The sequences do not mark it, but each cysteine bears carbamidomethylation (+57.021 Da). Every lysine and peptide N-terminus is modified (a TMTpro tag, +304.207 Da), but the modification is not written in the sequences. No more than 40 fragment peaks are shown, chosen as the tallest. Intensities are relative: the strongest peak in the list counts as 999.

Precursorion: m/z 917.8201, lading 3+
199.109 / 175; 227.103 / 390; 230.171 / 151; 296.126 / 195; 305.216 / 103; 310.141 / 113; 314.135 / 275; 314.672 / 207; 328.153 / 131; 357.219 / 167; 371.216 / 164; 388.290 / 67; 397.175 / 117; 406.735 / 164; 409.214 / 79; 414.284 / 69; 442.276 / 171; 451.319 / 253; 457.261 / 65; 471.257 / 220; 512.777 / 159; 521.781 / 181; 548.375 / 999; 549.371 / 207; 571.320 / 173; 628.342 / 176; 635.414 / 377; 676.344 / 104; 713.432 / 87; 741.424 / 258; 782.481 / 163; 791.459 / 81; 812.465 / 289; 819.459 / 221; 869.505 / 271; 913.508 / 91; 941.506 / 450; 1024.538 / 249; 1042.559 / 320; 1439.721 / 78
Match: HEGLAETPETSPESLSFSPK (confidence 0.99)
Elemental formula: C109[13C]14H193N25[15N]4O41 | Precursor mass error: +4.5 ppm | Bonds covered: 12 of 19 | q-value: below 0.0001 | Measured neutral mass: 2750.438 Da
Assigned peaks: 451.319 (y1) | 548.375 (y2) | 635.414 (y3) | 782.481 (y4) | 869.505 (y5) | 442.276 (b1) | 571.320 (b2) | 628.342 (b3) | 314.672 (b3++) | 741.424 (b4) | 371.216 (b4++) | 812.465 (b5) | 406.735 (b5++) | 941.506 (b6) | 471.257 (b6++) | 1042.559 (b7) | 521.781 (b7++) | 1024.538 (b7-H2O) | 512.777 (b7-H2O++) | 676.344 (b10-H2O++) | 414.284 (a1) | 713.432 (a4) | 913.508 (a6) | 199.109 (internal-TP) | 227.103 (internal-PE) | 296.126 (internal-SPE-H2O) | 310.141 (internal-ETP-H2O) | 314.135 (internal-SPE) | 328.153 (internal-ETP) | 305.216 (cleaved tag)

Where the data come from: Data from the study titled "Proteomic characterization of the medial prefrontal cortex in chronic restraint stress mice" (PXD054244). Derived from Mus musculus. Sample details: material: medial prefrontal cortex. Protein cleavage by trypsin. The instrument in this experiment was Orbitrap Fusion Lumos.